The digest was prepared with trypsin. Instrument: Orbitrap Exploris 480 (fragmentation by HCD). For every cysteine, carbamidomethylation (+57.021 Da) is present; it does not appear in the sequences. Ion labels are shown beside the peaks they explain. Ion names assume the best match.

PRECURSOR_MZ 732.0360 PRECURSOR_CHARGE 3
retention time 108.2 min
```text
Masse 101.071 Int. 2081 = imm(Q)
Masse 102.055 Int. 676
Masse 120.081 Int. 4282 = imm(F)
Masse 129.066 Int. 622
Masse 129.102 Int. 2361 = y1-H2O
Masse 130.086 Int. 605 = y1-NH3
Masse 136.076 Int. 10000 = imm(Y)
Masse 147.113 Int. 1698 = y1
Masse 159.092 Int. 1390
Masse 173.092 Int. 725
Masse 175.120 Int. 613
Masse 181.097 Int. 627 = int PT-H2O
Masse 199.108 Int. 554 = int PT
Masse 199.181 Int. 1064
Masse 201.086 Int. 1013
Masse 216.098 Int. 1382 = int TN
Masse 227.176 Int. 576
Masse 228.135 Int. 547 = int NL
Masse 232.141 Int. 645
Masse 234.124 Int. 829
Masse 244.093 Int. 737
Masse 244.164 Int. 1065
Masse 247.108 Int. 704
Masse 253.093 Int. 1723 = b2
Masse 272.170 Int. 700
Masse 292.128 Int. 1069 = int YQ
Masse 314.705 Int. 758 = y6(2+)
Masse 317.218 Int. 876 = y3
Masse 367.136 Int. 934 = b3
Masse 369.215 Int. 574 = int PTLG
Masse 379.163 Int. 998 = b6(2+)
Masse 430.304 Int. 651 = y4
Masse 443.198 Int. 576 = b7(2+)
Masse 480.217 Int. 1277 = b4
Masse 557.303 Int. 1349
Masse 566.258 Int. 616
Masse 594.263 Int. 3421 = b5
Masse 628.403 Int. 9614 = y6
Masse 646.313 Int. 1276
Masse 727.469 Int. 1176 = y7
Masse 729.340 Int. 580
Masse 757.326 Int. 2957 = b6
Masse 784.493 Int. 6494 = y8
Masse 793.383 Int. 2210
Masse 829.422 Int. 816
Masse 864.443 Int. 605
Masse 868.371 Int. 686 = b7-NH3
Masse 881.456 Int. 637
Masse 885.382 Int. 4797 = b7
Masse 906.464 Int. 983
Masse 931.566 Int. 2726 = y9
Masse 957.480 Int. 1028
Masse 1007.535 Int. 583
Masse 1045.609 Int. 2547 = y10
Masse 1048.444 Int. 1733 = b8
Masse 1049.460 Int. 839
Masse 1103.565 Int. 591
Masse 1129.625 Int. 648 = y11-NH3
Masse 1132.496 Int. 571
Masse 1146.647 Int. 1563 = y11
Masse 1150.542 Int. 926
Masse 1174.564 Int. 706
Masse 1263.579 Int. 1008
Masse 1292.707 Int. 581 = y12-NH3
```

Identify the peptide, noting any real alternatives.
* DHNLNYQYTNFGVPTLGLK [confident, 99%]
Apparently also in the isolation window: AEIDELFGEDIGR, charge 2, m/z 732.36; its peaks: 175.120 is y1, 201.086 is b2, 232.141 is y2, 646.313 is y6, 793.383 is y7, 906.464 is y8, 1150.542 is y10